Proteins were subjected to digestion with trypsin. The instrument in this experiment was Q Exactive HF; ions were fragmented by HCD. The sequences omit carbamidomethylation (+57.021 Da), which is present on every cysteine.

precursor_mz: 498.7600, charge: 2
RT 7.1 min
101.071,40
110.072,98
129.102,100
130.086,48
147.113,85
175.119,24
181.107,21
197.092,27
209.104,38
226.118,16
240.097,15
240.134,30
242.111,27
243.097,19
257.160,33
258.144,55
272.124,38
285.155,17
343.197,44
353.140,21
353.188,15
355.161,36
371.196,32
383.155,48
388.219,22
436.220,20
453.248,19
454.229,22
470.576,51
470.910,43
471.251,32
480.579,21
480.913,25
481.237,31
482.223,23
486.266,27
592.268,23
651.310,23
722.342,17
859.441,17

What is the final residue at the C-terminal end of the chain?
It is lysine (K).

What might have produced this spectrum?
- HAEELAAQK | 0.99

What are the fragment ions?
101.071 = Q immonium, 110.072 = H immonium, 129.102 = y1-H2O, 130.086 = y1-NH3, 147.113 = y1, 181.107 = a2, 209.104 = b2, 257.160 = y5-NH3²⁺, 258.144 = y2-NH3, 651.310 = b6, 722.342 = b7, 859.441 = y8

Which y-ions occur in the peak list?
y1 and y8.

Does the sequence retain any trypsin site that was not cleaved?
Missed sites: 0.

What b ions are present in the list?
b2, b6 and b7.